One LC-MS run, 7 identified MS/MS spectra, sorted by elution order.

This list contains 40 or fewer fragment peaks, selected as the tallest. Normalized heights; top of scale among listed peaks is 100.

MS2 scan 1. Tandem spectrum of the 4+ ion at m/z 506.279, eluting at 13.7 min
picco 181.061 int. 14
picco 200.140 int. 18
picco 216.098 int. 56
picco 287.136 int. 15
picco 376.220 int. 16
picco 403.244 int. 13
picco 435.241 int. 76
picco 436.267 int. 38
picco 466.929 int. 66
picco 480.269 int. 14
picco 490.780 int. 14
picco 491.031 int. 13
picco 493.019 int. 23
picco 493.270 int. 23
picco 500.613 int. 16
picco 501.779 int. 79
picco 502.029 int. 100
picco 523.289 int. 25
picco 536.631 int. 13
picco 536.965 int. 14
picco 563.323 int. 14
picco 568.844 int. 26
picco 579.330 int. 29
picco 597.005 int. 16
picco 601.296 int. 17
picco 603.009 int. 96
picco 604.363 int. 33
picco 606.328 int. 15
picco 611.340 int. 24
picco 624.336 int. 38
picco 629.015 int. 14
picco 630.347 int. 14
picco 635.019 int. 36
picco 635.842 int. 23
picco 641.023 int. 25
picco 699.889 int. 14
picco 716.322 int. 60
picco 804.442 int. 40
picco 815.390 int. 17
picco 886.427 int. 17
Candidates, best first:
1. SQAKADDVAKGAKKTFGKAT | 0.99
Modifications: none
Peak identities:
376.220 y4
523.289 y5
624.336 y6
568.844 y11^2
604.363 y12^2
403.244 y12^3
436.267 y13^3
804.442 y16^2
536.631 y16^3
579.330 y17^3
603.009 y18^3
216.098 b2
287.136 b3
601.296 b6
716.322 b7
815.390 b8
886.427 b9
635.842 b13^2
699.889 b14^2
466.929 b14^3
500.613 b15^3
611.340 b18^3
635.019 b19^3
606.328 y6-H2O
501.779 p-H2O^4
502.029 p-NH3^4
200.140 internal AK
536.965 y16^3 isotope

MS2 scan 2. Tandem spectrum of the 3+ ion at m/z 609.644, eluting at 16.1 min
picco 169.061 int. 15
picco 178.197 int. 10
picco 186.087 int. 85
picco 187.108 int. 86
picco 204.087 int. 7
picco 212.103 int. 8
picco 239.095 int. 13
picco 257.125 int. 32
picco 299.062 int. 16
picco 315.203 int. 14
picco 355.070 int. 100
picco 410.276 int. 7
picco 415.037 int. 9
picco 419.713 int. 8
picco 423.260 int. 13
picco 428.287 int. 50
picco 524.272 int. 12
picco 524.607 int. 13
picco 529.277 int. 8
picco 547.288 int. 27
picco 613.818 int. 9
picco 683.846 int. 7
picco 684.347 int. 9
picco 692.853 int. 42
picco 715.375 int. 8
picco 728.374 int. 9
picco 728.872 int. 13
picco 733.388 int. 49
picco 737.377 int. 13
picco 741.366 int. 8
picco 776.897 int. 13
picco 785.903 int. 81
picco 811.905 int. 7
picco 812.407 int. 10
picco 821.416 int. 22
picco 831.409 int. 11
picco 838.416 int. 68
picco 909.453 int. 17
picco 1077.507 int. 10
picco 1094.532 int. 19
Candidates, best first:
1. ANAPGQRAVNDPKYGTPA | 0.90
Modifications: none
Peak identities:
187.108 y2
733.388 y7
737.377 y14^2
785.903 y15^2
524.272 y15^3
821.416 y16^2
186.087 b2
257.125 b3
1094.532 b11
715.375 y7-H2O
728.374 y14-H2O^2
776.897 y15-H2O^2
169.061 b2-NH3
1077.507 b11-NH3
811.905 b16-H2O^2
547.288 internal PKYGT
524.607 y15^3 isotope
728.872 y14-H2O^2 isotope
812.407 b16-H2O^2 isotope

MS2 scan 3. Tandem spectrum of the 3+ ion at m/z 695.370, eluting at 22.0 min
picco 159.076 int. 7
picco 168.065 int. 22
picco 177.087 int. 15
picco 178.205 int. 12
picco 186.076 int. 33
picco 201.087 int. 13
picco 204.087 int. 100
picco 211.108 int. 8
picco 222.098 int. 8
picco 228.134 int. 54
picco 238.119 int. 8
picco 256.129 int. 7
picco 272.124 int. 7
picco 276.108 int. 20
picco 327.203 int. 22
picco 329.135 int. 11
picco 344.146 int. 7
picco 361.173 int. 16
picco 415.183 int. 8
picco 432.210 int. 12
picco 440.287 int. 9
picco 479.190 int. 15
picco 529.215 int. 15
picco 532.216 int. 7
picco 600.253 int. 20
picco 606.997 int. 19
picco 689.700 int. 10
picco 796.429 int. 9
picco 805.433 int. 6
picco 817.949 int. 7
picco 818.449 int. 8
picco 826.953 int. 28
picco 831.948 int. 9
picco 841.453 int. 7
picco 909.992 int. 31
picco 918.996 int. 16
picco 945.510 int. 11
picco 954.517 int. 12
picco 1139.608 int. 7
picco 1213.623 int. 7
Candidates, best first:
1. VQVLEQQKGEKAGVSAPSAAS | 0.90
Modifications: none
Peak identities:
177.087 y2
432.210 y5
945.510 y11
228.134 b2
327.203 b3
440.287 b4
1139.608 b10
826.953 b16^2
918.996 b18^2
954.517 b19^2
159.076 y2-H2O
211.108 b2-NH3
817.949 b16-H2O^2
909.992 b18-H2O^2
689.700 p-NH3^3
238.119 internal SAP-H2O
256.129 internal SAP
818.449 b16-H2O^2 isotope

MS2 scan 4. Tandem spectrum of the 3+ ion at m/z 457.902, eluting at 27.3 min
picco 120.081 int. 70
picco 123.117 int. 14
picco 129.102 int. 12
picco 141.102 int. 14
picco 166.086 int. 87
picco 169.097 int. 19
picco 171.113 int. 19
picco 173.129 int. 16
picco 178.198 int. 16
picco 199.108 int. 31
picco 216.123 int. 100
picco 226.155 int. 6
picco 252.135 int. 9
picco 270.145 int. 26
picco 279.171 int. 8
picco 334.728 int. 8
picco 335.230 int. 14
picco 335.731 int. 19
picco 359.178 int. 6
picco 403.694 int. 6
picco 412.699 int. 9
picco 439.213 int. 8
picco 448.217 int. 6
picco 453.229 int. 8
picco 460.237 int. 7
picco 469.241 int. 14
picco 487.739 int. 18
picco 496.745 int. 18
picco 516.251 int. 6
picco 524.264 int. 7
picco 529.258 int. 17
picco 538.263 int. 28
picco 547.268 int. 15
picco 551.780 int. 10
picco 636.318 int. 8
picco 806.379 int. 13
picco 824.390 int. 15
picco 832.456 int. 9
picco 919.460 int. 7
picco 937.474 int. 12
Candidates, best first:
1. TPAPAKSDHSTLF | 0.99
Modifications: none
Peak identities:
166.086 y1
279.171 y2
551.780 y10^2
199.108 b2
270.145 b3
453.229 b9^2
496.745 b10^2
547.268 b11^2
252.135 b3-H2O
487.739 b10-H2O^2
538.263 b11-H2O^2
171.113 a2
141.102 internal PA-CO
169.097 internal PA
120.081 immonium F

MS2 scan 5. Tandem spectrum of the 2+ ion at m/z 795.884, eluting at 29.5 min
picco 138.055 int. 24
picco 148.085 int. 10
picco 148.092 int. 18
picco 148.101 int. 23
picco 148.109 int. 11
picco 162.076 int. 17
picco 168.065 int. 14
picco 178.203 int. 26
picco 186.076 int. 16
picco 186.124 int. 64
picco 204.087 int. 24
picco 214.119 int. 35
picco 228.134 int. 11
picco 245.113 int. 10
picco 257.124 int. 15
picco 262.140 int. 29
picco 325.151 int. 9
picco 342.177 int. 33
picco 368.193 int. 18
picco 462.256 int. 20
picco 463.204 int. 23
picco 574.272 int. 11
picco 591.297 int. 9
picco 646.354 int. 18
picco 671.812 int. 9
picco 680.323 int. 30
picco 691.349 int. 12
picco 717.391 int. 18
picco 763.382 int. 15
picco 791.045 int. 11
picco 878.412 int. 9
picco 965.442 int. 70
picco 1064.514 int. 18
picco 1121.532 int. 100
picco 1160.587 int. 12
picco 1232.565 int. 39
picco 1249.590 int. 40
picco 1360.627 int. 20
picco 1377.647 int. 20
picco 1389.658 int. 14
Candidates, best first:
1. NVQQGVSDATESIKD | 0.99
Modifications: none
Peak identities:
262.140 y2
462.256 y4
591.297 y5
763.382 y7
878.412 y8
965.442 y9
1064.514 y10
1121.532 y11
1249.590 y12
1377.647 y13
214.119 b2
342.177 b3
245.113 y2-NH3
574.272 y5-NH3
1232.565 y12-NH3
1360.627 y13-NH3
680.323 y13-H2O^2
325.151 b3-NH3
186.124 a2
228.134 internal VQ
257.124 internal QQ

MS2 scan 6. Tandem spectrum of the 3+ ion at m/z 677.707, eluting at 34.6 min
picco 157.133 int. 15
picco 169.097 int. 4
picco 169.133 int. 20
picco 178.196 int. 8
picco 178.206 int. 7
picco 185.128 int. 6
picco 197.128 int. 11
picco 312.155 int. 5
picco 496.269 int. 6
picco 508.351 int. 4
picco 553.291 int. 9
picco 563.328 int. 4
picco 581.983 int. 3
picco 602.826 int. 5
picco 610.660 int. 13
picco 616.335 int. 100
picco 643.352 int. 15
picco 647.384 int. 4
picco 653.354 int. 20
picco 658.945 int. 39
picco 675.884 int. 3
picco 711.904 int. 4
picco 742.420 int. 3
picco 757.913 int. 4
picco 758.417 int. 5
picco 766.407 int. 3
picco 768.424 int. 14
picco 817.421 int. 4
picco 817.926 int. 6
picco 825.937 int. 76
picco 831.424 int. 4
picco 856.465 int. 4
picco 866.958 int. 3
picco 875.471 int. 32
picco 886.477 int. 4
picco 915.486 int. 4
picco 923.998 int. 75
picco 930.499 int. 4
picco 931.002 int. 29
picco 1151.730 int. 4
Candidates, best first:
1. AIPVDNARPLQNVNGRPVT | 0.90
Modifications: none
Peak identities:
643.352 y6
742.420 y7
856.465 y8
675.884 y12^2
768.424 y14^2
825.937 y15^2
875.471 y16^2
923.998 y17^2
616.335 y17^3
185.128 b2
817.421 y15-NH3^2
866.958 y16-NH3^2
915.486 y17-NH3^2
157.133 a2
169.133 internal PV-CO
197.128 internal PV
312.155 internal PVD
817.926 y15-NH3^2 isotope

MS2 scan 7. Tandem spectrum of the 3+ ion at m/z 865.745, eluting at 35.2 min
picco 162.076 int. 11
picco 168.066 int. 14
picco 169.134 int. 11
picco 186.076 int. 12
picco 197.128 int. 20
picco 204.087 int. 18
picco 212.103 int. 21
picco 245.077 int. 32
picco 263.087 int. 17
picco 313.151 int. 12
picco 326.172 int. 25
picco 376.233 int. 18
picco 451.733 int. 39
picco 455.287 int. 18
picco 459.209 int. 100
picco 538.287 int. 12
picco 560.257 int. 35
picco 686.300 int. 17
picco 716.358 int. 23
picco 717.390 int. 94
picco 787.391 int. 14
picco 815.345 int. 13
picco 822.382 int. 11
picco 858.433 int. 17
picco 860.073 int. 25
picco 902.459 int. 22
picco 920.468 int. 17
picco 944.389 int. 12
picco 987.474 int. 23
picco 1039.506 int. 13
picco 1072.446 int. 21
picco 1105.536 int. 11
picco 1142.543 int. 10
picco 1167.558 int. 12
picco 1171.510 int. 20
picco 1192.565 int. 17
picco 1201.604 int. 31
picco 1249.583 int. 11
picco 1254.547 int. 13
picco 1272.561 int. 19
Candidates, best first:
1. PNTTEDNATEKNIQAQSDYTKNL | 0.90
Modifications: none
Peak identities:
1039.506 y9
1167.558 y10
1192.565 y21^2
1249.583 y22^2
212.103 b2
313.151 b3
944.389 b9
860.073 p-NH3^3

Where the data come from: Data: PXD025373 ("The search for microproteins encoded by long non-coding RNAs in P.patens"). This one is from Physcomitrium patens. Peptidomic mass spectrometry of the moss Physcomitrella patens was used to validate translation of small open reading frames predicted in long non-coding RNAs. Endogenous peptide extraction as described previously; LC-MS/MS on a Q Exactive HF. Experimental condition: material: gametophore; extract: endogenous peptides. The analysis was done without digesting the sample with a protease. Setup: Q Exactive HF, HCD.